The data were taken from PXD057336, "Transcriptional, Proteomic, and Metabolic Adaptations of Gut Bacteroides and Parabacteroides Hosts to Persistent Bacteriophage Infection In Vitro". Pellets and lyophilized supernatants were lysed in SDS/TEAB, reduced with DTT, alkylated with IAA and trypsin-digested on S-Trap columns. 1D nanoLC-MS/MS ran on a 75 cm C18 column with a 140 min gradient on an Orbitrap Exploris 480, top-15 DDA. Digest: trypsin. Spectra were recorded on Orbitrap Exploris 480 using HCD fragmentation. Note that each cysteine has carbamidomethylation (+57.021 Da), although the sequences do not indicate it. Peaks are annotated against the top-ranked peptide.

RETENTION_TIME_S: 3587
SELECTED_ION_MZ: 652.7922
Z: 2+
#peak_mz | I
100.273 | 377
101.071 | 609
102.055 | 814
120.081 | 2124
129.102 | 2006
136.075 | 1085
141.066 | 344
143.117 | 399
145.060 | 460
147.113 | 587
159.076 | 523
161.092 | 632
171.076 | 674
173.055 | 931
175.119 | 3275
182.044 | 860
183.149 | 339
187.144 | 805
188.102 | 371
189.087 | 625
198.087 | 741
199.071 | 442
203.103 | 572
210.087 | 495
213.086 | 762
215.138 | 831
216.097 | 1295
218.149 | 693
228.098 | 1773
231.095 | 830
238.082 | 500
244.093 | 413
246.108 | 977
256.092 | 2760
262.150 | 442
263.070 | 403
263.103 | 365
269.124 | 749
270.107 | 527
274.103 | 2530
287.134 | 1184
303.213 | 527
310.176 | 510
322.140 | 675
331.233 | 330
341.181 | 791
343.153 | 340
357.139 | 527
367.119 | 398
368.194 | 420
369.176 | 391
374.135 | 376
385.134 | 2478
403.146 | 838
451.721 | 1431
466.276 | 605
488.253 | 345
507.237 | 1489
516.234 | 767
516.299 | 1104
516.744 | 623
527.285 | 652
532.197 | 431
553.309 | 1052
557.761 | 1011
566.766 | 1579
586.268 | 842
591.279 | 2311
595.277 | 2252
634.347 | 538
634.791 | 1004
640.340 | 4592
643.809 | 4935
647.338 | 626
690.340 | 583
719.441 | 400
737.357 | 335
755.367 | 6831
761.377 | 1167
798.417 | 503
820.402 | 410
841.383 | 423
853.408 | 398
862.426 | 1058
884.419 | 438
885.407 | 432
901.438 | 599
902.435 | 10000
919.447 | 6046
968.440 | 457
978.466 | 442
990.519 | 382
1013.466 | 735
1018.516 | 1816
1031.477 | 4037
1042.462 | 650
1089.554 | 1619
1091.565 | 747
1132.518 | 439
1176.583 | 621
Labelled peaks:
175.12	y1
902.44	y7
451.72	y7^2
1031.48	y8
159.08	b2
274.10	b3
403.15	b4
841.38	b8
884.42	y7-18
885.41	y7-17
1013.47	y8-18
507.24	y8-18^2
141.07	b2-18
256.09	b3-18
385.13	b4-18
246.11	a3
102.06	imm. E
Peptide: GTDEPEVIECR
Posterior probability: 98%
Mods: only the fixed ones
Chemical formula: C52H85N15O22S
Calculated mass: 1303.5714 Da
Mass error: -1.2 ppm
Explained intensity: 29%
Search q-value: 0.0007
Protein: Guanylate kinase (gmk, Q8A677)
Taxon: Bacteroides thetaiotaomicron
Probably co-isolated: QSAVGTNMPLMR, 2+, precursor 652.83. Ions: b2 216.10, b3 287.13, y5 647.34, y6 761.38, y7 862.43, y8 919.45, y9 1018.52, y10 1089.55, y11 1176.58